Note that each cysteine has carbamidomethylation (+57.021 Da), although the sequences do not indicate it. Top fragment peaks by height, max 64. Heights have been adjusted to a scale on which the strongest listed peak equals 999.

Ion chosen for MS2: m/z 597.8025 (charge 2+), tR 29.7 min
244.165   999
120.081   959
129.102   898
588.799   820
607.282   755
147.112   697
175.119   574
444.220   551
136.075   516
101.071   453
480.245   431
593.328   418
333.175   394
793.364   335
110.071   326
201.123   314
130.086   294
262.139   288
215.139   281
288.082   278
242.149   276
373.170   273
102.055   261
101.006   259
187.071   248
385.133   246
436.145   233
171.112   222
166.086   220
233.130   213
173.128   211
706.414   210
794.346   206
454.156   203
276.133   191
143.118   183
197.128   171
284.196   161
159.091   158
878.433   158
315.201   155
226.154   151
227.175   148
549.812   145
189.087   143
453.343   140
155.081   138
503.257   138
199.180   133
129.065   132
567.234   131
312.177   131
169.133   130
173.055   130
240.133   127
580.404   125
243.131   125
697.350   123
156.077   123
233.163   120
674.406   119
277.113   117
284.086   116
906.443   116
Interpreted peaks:
* 147.11 = y1
* 262.14 = y2
* 333.18 = y3
* 480.25 = y4
* 593.33 = y5
* 706.41 = y6
* 129.10 = y1-H2O
* 130.09 = y1-NH3
* 284.09 = b3-NH3
* 385.13 = b4-NH3
* 697.35 = b7-H2O
* 101.07 = a1
* 588.80 = precursor-H2O++
* 120.08 = F immonium
Top candidate: QGDTSILFADK, firm, 99%
Calculated monoisotopic mass: 1193.5928 Da
Mass error: -2.0 ppm
Bonds covered: 6 of 10
Observed mass: 1193.590 Da

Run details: This sample is of Arabidopsis thaliana origin. Conditions of this sample: material: anthers; time: flower stage 12-15; genotype: QQS overexpression (35S:QQS-GFP); extract: anti-GFP immunoprecipitation. Proteolysis was carried out with trypsin. Tandem mass spectra were obtained on LTQ by means of HCD fragmentation.